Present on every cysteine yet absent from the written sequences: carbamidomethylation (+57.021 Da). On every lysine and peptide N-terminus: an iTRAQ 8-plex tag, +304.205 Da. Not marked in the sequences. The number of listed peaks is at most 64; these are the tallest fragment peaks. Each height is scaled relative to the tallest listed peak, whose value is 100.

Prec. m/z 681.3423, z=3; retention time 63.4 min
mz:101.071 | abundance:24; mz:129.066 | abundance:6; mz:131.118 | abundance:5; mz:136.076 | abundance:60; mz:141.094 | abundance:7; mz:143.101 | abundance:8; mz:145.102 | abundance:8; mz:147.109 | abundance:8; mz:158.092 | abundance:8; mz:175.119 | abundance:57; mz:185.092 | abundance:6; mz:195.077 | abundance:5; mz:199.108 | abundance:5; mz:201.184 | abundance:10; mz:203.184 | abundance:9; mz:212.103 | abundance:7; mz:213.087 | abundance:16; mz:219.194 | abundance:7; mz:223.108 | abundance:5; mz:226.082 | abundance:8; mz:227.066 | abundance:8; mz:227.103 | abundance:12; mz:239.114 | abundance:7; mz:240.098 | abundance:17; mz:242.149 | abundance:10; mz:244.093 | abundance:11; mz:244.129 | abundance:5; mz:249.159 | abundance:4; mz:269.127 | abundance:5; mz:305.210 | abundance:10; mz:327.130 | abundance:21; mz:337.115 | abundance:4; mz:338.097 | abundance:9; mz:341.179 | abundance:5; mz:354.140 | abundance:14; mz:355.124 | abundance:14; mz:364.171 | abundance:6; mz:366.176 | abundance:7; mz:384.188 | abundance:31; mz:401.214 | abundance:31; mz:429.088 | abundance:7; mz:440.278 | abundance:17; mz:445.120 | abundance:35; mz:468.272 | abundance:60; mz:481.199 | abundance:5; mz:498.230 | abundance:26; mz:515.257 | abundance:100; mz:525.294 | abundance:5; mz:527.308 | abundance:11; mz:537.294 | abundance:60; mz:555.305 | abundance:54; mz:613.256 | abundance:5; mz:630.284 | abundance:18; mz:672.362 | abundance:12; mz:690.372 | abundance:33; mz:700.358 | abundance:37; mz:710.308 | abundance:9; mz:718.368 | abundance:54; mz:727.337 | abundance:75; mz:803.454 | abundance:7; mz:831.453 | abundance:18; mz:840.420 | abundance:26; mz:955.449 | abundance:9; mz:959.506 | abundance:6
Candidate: YSYLQQDLPDNPER (confidence 99%)
Calculated mass: 2041.0059 Da
Cleavages seen: 12 of 13
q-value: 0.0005
Source protein: RING-type E3 ubiquitin transferase (Trim27, A0A0G2K8V4)
Residues: 340-353
Observed mass: 2041.005 Da
Residues whose order the peaks leave open: P12-E13
Annotated peaks: 515.257 y4, 727.337 y6, 136.076 imm. Y, 537.294 b2-H2O, 468.272 b1, 175.119 y1, 555.305 b2, 718.368 b3, 700.358 b3-H2O, 690.372 a3, 401.214 y3, 384.188 y3-NH3, 498.230 y4-NH3, 840.420 y7, 101.071 imm. Q, 327.130 internal PDN, 630.284 y5, 831.453 b4, 440.278 a1, 213.087 internal PD, 227.103 internal PE, 527.308 a2, 244.093 internal QD, 242.149 internal LQ, 305.210 whole tag, 955.449 y8, 710.308 y6-NH3, 158.092 y1-NH3, 212.103 internal NP, 803.454 a4, 959.506 b5, 185.092 internal PD-CO, 364.171 y6++, 199.108 internal PE-CO, 613.256 y5-NH3

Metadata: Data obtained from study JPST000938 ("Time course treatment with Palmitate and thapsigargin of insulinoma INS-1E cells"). Organism: Rattus rattus. Conditions of this sample: material: INS-1E insulinoma cells; strain: INS-1E. Proteolytic enzyme: trypsin. Acquisition: HCD on LTQ Orbitrap Velos.